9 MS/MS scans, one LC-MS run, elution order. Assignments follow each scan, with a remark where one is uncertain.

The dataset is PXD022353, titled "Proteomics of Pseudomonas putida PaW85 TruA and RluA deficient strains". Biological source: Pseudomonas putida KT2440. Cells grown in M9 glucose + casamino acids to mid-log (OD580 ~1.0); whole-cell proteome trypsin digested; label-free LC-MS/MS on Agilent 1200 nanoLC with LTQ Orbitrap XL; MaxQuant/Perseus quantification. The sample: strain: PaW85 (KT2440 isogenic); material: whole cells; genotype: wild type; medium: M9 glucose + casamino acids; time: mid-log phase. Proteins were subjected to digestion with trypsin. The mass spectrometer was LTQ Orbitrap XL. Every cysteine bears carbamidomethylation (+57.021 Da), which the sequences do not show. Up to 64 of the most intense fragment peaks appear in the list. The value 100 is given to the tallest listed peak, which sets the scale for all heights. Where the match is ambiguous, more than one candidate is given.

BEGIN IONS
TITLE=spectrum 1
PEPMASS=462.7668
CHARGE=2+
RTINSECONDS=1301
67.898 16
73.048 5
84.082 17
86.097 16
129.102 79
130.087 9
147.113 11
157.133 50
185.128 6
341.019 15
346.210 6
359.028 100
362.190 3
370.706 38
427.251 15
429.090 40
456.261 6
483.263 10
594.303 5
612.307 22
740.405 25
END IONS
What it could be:
- ALKEHGAAK | 99%
Elemental formula: C40H69N13O12 | Neutral mass: 923.519 Da | Stretches of unproven order: G6-A8
Ions assigned: imm. K-NH3 84.082, imm. L/I 86.097, y1-H2O 129.102, y1-NH3 130.087, y1 147.113, a2 157.133, b2 185.128, y4 346.210, y7-NH3++ 362.190, y7++ 370.706, y8++ 427.251, y5 483.263, y6-H2O 594.303, y6 612.307, y7 740.405

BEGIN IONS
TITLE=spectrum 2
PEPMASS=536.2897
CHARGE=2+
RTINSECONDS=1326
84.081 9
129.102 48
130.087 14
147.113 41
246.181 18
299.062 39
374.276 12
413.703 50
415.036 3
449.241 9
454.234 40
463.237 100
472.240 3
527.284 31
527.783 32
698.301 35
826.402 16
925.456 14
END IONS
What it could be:
- RMGHTDKVK | 90%
Elemental formula: C44H78N16O13S | Neutral mass: 1070.565 Da | Stretches of unproven order: R1-D6
Ions assigned: imm. K-NH3 84.081, y1-H2O 129.102, y1-NH3 130.087, y1 147.113, y2 246.181, y3 374.276, b7++ 413.703, b8-H2O++ 454.234, b8++ 463.237, precursor-H2O++ 527.284, precursor-H2O++ iso1 527.783, b6 698.301, b7 826.402

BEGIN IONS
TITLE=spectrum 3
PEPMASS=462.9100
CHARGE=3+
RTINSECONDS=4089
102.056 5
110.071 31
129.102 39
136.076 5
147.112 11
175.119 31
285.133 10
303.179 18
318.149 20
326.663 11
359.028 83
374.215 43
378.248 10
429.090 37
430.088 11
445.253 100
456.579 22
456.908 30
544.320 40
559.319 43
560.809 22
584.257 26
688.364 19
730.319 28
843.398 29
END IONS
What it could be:
- SPDKCAALVAAGAR | 60%
- SPEKCAGLVAAGAR | 25%
Another sequence also explains some of the peaks.
Neutral mass: 1385.708 Da
Ions assigned under the best match: y1 175.119, y3 303.179, y4 374.215, y5 445.253, precursor-H2O+++ 456.908, y6 544.320, b7 730.319, b8 843.398

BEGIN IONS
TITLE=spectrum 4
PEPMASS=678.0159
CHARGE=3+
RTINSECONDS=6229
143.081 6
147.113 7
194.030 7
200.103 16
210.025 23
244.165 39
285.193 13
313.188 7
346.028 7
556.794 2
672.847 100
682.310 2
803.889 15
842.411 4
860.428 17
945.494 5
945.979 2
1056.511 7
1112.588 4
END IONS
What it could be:
- AAGLLNEQHAGHSFGANIPK | 90%
Elemental formula: C89H138N28O27 | Neutral mass: 2031.026 Da | Stretches of unproven order: N6-I18
Ions assigned: b2 143.081, y1 147.113, b3 200.103, y2 244.165, a4 285.193, b4 313.188, y15++ 803.889, y16++ 860.428

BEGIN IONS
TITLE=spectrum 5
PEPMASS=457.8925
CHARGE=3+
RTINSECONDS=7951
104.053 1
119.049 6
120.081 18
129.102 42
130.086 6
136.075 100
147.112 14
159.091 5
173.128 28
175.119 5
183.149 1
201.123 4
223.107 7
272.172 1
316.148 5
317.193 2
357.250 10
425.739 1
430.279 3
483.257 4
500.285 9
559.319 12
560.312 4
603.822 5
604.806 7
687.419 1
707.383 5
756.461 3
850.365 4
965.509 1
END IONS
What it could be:
- YGWDYKELAAR | 99%
Elemental formula: C64H90N16O18 | Neutral mass: 1370.656 Da | Stretches of unproven order: G2-W3
Ions assigned: imm. Y 136.075, imm. W 159.091, y1 175.119, y3 317.193, y7++ 425.739, y4 430.279, y8++ 483.257, y5 559.319, y10++ 604.806, y6 687.419, y8 965.509

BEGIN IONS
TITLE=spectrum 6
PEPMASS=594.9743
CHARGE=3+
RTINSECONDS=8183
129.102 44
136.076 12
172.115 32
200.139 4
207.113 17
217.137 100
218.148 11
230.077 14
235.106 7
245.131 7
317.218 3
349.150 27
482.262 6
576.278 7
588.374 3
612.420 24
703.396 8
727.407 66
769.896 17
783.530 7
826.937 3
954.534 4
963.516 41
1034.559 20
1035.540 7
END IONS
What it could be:
- MLDNFKAPYDATVVAK | 90%
Elemental formula: C81H127N19O24S | Neutral mass: 1781.901 Da | Stretches of unproven order: M1-L2, D3-K6, P8-Y9, A11-V13, A15-K16
Ions assigned: y1-H2O 129.102, imm. Y 136.076, y2-H2O 200.139, a2 217.137, y2 218.148, internal DN 230.077, b2 245.131, y3 317.218, y9++ 482.262, y6 588.374, y7 703.396, y14++ 769.896, y9 963.516, y10 1034.559

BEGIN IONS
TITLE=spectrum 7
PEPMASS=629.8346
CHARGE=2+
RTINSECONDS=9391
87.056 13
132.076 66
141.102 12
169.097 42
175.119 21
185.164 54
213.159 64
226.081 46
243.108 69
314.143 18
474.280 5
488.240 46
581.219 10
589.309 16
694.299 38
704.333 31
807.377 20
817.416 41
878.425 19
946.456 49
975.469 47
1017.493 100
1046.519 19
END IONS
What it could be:
- LVAPAIIDMCR | 99%
Elemental formula: C54H95N15O15S2 | Neutral mass: 1257.655 Da | Stretches of unproven order: L1-V2, D8-C10
Ions assigned: y1 175.119, a2 185.164, b2 213.159, y8++ 488.240, y4 581.219, y5 694.299, y6 807.377, y7 878.425, y8 975.469, y9 1046.519

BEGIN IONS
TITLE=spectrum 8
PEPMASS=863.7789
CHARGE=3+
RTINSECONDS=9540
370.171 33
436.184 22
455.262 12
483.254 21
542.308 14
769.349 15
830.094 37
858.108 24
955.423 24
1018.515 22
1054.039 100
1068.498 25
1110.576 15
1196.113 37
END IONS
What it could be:
- TPGNIAAIRPMKDGVIADFSVCEK | 90%
Elemental formula: C112H185N31O35S2 | Neutral mass: 2588.315 Da | Stretches of unproven order: G3-N4, A7-V15, A17-D18, F19-V21, C22-K24
Ions assigned: b4 370.171, y3 436.184, a5 455.262, b5 483.254, y6 769.349, y23+++ 830.094, precursor-NH3+++ 858.108, y8 955.423, y18++ 1018.515, y19++ 1054.039, y9 1068.498, y20++ 1110.576, y22++ 1196.113

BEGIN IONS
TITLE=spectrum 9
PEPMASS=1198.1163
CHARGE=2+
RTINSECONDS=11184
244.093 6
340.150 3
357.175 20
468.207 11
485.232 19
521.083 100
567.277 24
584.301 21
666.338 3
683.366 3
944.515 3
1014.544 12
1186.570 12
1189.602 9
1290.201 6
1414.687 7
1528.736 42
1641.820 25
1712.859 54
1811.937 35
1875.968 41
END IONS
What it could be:
- QDLQVVAINDLGDSTMNAHLLK | 90%
Elemental formula: C102H171N29O35S | Neutral mass: 2394.218 Da | Stretches of unproven order: Q1-D2, D10-L11, G12-D13, S14-K22
Ions assigned: b2 244.093, b3-NH3 340.150, b3 357.175, b4-NH3 468.207, b4 485.232, b5-NH3 567.277, b5 584.301, b6-NH3 666.338, b6 683.366, y9 1014.544, y11 1186.570, precursor-NH3++ 1189.602, y13 1414.687, y14 1528.736, y15 1641.820, y16 1712.859, y17 1811.937